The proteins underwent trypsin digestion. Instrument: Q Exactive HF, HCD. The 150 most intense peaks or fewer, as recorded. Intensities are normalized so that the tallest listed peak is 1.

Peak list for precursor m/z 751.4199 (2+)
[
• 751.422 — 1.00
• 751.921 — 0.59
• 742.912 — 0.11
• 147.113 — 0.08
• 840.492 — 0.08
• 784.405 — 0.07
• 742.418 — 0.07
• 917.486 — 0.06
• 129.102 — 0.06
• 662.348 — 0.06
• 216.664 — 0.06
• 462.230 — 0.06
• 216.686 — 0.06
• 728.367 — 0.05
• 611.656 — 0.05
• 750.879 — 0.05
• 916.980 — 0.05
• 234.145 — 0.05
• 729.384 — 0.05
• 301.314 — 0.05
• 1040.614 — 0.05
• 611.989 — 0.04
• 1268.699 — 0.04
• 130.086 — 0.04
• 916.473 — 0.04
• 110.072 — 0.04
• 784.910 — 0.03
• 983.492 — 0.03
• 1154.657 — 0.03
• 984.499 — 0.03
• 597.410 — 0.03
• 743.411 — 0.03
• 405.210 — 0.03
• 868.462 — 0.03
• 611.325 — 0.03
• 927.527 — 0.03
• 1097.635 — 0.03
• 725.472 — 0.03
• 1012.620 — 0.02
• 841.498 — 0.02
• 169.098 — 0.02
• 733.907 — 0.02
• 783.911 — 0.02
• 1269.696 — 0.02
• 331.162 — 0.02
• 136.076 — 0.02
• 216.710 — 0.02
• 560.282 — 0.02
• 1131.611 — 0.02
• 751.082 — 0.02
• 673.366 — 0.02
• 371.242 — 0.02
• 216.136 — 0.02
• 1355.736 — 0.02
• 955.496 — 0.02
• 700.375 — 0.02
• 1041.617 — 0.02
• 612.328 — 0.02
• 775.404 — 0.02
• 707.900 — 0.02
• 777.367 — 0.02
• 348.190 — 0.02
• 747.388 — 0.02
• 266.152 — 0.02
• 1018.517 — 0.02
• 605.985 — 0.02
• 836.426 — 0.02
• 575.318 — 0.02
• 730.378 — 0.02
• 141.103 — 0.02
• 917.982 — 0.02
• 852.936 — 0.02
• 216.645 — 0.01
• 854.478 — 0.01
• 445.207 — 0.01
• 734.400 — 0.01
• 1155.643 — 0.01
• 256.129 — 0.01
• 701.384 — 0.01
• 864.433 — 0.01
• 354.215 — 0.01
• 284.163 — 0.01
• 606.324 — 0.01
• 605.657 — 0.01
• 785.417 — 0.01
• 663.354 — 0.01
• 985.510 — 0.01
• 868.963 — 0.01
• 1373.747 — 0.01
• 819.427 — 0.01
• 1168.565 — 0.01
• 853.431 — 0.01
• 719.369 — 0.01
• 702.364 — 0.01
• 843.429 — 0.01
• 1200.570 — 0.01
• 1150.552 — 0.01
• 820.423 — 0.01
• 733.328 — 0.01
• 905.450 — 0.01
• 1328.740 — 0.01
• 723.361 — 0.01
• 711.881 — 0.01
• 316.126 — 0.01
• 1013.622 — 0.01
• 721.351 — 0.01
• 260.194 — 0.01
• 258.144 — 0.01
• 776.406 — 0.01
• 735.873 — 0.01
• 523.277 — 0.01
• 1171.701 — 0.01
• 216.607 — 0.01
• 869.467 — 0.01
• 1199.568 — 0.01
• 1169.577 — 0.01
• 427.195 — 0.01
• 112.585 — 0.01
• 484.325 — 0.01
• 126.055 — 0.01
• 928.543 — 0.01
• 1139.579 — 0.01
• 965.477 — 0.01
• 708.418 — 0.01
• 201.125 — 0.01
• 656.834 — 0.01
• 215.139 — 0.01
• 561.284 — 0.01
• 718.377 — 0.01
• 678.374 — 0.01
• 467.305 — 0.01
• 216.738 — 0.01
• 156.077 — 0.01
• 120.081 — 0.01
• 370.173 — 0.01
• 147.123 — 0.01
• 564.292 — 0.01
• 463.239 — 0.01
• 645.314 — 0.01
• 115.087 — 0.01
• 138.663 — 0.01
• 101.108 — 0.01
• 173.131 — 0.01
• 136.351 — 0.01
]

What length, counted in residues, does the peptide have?
Length: 14 residues.

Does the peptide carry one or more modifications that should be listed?
The answer is no.

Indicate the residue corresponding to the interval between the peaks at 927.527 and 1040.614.
The step is 113.087; leucine or isoleucine (L/I) has residue mass 113.084 and matches it.

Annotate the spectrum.
y1+ (147.113), y2+ (234.145), y3+ (348.190), y4+ (405.210), y5+ (462.230), y6+ (575.318), y7+ (662.348), y8+ (777.367), y9+ (905.450), y10+ (1018.517), y11+ (1131.611), b2+ (215.139), b3+ (371.242), b4+ (484.325), b5+ (597.410), b6+ (725.472), b7+ (840.492), b8+ (927.527), b9+ (1040.614), b10+ (1097.635), b11+ (1154.657), b12+ (1268.699), b13+ (1355.736), b13++ (678.374), y1-H2O+ (129.102), y1-NH3+ (130.086), y2-H2O+ (216.136), y3-NH3+ (331.162), y5-NH3+ (445.207), y7-NH3+ (645.314), b3-NH3+ (354.215), b4-NH3+ (467.305), a9+ (1012.620), parent-H2O++ (742.418), parent-NH3++ (742.912), parent++ (751.422), internal-SLG (258.144), internal-GGNS (316.126), Imm-K (101.108), y7+ 13C (663.354), parent-NH3++ 13C (743.411), parent++ 13C (751.921), b7+ 13C (841.498), a9+ 13C (1013.622), b9+ 13C (1041.617), b12+ 13C (1269.696)

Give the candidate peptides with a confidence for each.
* LTRLLQDSLGGNSK, probability 99%

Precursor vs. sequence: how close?
-0.5 ppm, based on a calculated m/z of 751.4203.